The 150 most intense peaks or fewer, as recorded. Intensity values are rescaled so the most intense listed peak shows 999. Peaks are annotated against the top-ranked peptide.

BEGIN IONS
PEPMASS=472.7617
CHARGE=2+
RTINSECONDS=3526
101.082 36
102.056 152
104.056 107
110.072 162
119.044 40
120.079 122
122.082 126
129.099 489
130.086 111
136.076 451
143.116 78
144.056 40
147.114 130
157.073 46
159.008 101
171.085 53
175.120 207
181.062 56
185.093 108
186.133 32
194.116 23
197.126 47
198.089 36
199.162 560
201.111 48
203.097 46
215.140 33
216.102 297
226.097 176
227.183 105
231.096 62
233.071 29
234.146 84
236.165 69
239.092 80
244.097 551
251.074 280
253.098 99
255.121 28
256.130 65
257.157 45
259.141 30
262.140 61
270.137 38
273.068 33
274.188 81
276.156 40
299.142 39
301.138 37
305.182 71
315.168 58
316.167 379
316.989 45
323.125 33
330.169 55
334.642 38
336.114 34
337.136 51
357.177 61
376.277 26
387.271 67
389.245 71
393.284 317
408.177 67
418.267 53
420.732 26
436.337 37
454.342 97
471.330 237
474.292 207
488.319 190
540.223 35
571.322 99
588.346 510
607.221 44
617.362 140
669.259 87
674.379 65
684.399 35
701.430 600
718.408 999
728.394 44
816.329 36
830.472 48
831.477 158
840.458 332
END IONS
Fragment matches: 701.430 (y6), 244.097 (b2), 588.346 (y5), 175.120 (y1), 102.056 (imm E), 571.322 (y5-NH3), 274.188 (y2), 387.271 (y3), 357.177 (b3), 315.168 (internal LNS), 830.472 (y7), 257.157 (y2-NH3), 684.399 (y6-NH3)
Assignment: NELNSLVR
Posterior probability: 99%
Formula: C39H69N13O14
Matched intensity: 22%
Backbone bonds with an ion: 6 of 7
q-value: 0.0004

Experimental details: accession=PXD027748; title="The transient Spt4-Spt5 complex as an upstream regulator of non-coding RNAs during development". Species sampled: Paramecium tetraurelia. Sample conditions: material: whole-cell extract; time: beginning of sexual cycle (meiosis); medium: WGP medium, then starved; extract: anti-FLAG immunoprecipitate. The sample was digested using trypsin. MS/MS acquired on Q Exactive.